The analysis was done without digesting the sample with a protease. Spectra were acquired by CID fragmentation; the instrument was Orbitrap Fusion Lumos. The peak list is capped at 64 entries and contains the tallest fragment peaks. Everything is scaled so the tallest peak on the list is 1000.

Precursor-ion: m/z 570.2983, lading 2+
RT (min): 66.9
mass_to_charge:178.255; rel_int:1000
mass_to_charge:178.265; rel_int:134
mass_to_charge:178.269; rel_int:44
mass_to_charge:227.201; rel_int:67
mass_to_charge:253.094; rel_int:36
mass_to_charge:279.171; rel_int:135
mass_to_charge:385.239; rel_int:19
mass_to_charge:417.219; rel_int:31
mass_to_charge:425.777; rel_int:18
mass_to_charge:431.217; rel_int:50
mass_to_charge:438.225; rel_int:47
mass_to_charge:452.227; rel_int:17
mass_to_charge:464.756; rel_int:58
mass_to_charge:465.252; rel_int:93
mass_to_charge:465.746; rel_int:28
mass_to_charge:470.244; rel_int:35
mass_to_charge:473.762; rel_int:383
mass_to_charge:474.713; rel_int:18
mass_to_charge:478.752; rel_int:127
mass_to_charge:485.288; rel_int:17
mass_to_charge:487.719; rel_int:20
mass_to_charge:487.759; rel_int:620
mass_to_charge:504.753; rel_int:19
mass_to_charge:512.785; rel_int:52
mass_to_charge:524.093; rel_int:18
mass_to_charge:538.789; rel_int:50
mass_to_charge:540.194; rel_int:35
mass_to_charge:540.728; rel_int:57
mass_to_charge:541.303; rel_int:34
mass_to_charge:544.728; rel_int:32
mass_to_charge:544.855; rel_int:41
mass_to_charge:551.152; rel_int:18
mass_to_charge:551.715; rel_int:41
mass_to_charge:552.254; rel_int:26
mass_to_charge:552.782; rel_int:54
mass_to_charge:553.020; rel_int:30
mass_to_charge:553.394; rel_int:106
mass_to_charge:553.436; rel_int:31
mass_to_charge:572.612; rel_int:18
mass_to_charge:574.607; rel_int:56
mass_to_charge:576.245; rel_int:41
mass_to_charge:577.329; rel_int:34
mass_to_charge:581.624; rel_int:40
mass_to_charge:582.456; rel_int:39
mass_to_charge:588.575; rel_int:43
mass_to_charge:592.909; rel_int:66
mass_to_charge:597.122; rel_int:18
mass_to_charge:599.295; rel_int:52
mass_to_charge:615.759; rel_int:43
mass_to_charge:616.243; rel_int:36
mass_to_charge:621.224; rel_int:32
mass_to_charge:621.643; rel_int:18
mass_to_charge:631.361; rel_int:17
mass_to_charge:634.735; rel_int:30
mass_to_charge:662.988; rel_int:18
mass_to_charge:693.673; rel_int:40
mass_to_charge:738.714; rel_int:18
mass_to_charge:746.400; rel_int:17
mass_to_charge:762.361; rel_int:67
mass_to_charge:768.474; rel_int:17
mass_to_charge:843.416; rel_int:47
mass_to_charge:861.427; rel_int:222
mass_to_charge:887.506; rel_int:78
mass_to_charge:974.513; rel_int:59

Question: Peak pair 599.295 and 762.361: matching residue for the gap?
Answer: They sit 163.066 apart, and that matches tyrosine (Y) (residue mass 163.063).

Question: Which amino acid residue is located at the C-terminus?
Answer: F = phenylalanine.

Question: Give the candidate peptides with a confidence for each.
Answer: DHKAFYVLF
Confidence: near certain
Also possible: none found

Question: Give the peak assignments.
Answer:
y2 +LF	279.171
y4 +YV	541.303
y7 +KAF	887.506
y8++ +H	512.785
b2 +DH	253.094
b4 +KA	452.227
b5 +F	599.295
b6 +Y	762.361
b7 +V	861.427
b7++	431.217
b8 +L	974.513
b8++	487.759
b7-H2O	843.416
b8-H2O++	478.752

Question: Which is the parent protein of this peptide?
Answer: Rho guanine nucleotide exchange factor 1 (ARHGEF1, Q92888), residues 721 to 729.

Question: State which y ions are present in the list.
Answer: y2, y4, y7 and y8.

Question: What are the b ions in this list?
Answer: b2, b4, b5, b6, b7 and b8.

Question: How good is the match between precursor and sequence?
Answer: That is an error of +0.8 ppm, since the calculated m/z is 570.2978.